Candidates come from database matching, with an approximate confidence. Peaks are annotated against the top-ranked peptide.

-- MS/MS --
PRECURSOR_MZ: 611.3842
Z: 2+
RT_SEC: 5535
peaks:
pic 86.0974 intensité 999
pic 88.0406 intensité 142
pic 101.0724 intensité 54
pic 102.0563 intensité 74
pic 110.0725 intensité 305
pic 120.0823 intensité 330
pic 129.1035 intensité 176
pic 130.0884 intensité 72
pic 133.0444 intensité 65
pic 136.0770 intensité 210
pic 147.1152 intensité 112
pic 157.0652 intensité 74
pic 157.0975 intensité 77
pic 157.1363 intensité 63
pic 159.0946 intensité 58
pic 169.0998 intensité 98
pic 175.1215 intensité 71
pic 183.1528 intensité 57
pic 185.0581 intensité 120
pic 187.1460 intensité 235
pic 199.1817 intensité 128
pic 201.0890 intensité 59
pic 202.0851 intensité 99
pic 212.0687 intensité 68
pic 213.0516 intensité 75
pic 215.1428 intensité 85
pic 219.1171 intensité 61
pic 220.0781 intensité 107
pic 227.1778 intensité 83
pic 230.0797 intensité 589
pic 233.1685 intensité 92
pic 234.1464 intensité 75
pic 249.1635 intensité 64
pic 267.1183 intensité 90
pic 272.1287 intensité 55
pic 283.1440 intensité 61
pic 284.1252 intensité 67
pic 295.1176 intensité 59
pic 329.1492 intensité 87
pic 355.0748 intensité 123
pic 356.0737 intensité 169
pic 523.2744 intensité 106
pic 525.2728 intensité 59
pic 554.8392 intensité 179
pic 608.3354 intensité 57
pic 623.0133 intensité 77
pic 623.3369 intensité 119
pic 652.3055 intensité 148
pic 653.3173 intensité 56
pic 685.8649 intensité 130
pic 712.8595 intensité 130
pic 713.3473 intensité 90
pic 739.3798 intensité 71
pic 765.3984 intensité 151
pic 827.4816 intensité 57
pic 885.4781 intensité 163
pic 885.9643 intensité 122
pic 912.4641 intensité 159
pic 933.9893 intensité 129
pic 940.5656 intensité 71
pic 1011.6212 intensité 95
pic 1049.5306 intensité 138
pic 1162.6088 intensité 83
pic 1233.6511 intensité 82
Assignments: 147.12 [y1 +K], 827.48 [y7], 940.57 [y8 +L], 1011.62 [y9 +A], 554.84 [y10^2+ +P], 129.10 [y1-H2O], 130.09 [y1-NH3], 183.15 [a2], 86.10 [immonium L/I], 102.06 [immonium E]
Proposed sequence: IPALELVEPIK (likely, 80%)

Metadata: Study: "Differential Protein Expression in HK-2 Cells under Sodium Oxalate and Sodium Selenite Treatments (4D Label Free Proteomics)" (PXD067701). The sample material stems from Homo sapiens. Experimental condition: strain: HK-2; material: cells. Cleavage enzyme: trypsin. Recorded with HCD fragmentation (instrument: Q Exactive).